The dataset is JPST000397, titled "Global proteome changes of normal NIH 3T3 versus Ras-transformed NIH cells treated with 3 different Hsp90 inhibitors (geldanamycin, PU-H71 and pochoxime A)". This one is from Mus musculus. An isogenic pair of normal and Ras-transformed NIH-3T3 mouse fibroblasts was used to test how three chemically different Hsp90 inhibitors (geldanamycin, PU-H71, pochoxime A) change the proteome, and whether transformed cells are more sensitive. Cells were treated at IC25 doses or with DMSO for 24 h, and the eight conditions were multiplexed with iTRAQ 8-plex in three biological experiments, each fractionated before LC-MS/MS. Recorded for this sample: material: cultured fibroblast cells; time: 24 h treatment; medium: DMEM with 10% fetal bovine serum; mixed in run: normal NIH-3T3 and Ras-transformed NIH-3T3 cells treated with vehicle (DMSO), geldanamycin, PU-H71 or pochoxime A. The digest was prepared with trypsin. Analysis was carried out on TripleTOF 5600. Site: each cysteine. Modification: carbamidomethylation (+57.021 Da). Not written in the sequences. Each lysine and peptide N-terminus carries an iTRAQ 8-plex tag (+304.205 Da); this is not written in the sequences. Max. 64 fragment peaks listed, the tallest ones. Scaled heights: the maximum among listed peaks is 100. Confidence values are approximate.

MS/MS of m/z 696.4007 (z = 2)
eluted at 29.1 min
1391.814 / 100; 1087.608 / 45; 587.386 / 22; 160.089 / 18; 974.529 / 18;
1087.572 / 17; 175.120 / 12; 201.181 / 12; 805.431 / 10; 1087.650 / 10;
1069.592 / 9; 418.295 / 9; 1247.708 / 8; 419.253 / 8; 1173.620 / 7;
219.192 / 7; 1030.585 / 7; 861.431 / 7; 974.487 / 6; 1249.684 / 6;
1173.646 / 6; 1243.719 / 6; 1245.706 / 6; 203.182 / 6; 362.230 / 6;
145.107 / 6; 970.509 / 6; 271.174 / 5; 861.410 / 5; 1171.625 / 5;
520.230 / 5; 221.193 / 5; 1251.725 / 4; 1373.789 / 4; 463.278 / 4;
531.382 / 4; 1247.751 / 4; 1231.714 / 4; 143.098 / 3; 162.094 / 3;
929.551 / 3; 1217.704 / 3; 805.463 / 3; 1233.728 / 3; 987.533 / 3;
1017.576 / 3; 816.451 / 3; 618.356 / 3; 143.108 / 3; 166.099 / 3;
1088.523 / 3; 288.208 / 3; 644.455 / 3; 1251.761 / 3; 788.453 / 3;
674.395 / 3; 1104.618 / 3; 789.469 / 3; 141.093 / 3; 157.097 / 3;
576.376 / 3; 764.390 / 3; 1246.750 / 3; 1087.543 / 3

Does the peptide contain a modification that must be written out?
No, nothing to report.

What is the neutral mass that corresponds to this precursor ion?
Taking the proton mass 1.00728 off the m/z and then multiplying by 2 gives 1390.787 Da.

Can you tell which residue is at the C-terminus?
R, arginine.

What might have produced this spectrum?
GTINDISVLR
Posterior probability: 90%
Close rivals: none close

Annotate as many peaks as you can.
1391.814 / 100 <p>; 1087.608 / 45 <b8-NH3>; 587.386 / 22 <y5>; 160.089 / 18 <?>; 974.529 / 18 <?>;
1087.572 / 17 <?>; 175.120 / 12 <y1>; 201.181 / 12 <?>; 805.431 / 10 <b5>; 1087.650 / 10 <?>;
1069.592 / 9 <?>; 418.295 / 9 <?>; 1247.708 / 8 <?>; 419.253 / 8 <?>; 1173.620 / 7 <?>;
219.192 / 7 <?>; 1030.585 / 7 <y9>; 861.431 / 7 <?>; 974.487 / 6 <?>; 1249.684 / 6 <?>;
1173.646 / 6 <?>; 1243.719 / 6 <?>; 1245.706 / 6 <?>; 203.182 / 6 <?>; 362.230 / 6 <b1>;
145.107 / 6 <?>; 970.509 / 6 <?>; 271.174 / 5 <y2-NH3>; 861.410 / 5 <?>; 1171.625 / 5 <?>;
520.230 / 5 <?>; 221.193 / 5 <?>; 1251.725 / 4 <?>; 1373.789 / 4 <?>; 463.278 / 4 <b2>;
531.382 / 4 <?>; 1247.751 / 4 <?>; 1231.714 / 4 <?>; 143.098 / 3 <?>; 162.094 / 3 <?>;
929.551 / 3 <y8>; 1217.704 / 3 <b9>; 805.463 / 3 <?>; 1233.728 / 3 <?>; 987.533 / 3 <b7-H2O>;
1017.576 / 3 <?>; 816.451 / 3 <y7>; 618.356 / 3 <?>; 143.108 / 3 <?>; 166.099 / 3 <?>;
1088.523 / 3 <?>; 288.208 / 3 <y2>; 644.455 / 3 <?>; 1251.761 / 3 <?>; 788.453 / 3 <?>;
674.395 / 3 <?>; 1104.618 / 3 <b8>; 789.469 / 3 <?>; 141.093 / 3 <?>; 157.097 / 3 <?>;
576.376 / 3 <b3>; 764.390 / 3 <?>; 1246.750 / 3 <?>; 1087.543 / 3 <?>

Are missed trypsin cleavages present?
It has none.

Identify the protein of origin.
Alanyl-tRNA editing protein Aarsd1 (Aarsd1, Q3THG9), residues 62 to 71; the same sequence is also encoded elsewhere (other genes: 1).

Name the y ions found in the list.
y1, y2, y5, y7, y8 and y9.

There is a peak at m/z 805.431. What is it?
The signal at m/z 805.431 is annotated b5: the first 5 residues (GTIND), charge 1+.